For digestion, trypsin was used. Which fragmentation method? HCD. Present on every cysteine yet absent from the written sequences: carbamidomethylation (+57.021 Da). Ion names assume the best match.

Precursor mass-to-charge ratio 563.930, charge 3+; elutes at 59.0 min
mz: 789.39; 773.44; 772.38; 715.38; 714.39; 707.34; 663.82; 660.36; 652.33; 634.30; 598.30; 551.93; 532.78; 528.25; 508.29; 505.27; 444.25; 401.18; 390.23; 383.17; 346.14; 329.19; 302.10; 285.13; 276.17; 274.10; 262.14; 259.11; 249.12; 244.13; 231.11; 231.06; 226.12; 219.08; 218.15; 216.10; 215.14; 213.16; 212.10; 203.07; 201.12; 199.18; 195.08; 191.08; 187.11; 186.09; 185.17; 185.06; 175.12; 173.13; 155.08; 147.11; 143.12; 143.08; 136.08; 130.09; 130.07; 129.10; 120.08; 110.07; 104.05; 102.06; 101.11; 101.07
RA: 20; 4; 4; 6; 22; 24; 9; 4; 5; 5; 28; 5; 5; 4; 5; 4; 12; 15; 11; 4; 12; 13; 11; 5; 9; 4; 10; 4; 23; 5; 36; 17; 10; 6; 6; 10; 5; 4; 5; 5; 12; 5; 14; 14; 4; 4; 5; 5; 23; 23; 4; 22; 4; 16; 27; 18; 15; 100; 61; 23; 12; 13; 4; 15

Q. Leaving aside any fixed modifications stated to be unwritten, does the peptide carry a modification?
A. No, nothing to report.

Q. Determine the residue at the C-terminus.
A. Residue: lysine (K).

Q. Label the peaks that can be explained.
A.
147.11  y1 +K
262.14  y2 +D
390.23  y3 +K
505.27  y4 +D
652.33  y5 +F
789.39  y6 +H
532.78  y8²⁺ +FK
598.30  y9²⁺ +M
663.82  y10²⁺ +M
707.34  y11²⁺ +S
129.10  y1-H2O
130.09  y1-NH3
244.13  y2-H2O
187.11  y3-NH3²⁺
259.11  b2-H2O
346.14  b3-H2O
102.06  a1
249.12  a2
101.11  K immonium
104.05  M immonium
110.07  H immonium
120.08  F immonium

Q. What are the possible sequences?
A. EFSMMFKHFDKDK
ID confidence: almost certain

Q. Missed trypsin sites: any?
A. Cleavage was missed after K7 and K11, for a total of 2.

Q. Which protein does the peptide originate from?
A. Spectrin alpha chain, non-erythrocytic 1 (SPTAN1, Q13813), residues 2327 to 2339.

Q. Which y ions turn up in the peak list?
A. y1, y2, y3, y4, y5, y6, y8, y9, y10 and y11.

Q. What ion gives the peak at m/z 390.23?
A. Ion: y3. m/z: 390.23. Corresponds to the last 3 residues (KDK), charge 1+.